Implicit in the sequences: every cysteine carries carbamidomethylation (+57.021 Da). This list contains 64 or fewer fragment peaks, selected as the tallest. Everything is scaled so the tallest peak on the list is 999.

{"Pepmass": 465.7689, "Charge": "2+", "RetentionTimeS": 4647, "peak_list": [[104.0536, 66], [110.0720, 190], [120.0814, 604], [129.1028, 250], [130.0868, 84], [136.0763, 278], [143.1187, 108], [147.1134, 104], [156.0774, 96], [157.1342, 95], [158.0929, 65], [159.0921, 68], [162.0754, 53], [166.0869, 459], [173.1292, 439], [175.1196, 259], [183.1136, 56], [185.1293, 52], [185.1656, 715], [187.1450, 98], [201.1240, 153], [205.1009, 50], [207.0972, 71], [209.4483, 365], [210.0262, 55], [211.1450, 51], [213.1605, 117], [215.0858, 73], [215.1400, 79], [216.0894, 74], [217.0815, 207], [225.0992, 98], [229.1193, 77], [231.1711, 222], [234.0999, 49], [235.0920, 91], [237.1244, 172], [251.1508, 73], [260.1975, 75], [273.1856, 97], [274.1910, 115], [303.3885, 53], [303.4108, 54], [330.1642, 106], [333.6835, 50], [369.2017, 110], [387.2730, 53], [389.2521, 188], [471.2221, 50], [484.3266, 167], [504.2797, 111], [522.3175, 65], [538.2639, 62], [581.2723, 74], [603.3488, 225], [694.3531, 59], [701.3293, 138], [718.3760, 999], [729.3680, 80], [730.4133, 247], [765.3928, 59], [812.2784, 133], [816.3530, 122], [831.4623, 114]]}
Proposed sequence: VIDVDTIR (very high)
PTMs: none
Elemental formula: C40H71N11O14
Calculated mass: 929.5182 Da
Share of listed intensity explained: 28%
Cleavages seen: 6 of 7
Protein match: DEAD box protein 21E2 (Dbp21E2, Q9VPT3)
Protein positions: 318-325
Neutral mass: 929.523 Da
Stretches of unproven order: T6-I7
Labelled peaks:
y1	175.12
y3	389.25
y4	504.28
y5	603.35
y6	718.38
y7	831.46
b2	213.16
y1-17	158.09
a2	185.17

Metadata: Sample from Drosophila melanogaster. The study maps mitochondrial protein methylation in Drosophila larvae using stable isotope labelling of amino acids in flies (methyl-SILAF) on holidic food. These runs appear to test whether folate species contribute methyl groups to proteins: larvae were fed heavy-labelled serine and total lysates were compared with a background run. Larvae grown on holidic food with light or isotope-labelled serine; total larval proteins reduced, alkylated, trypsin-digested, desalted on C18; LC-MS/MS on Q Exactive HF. Cleaved with trypsin. Fragmentation type: HCD.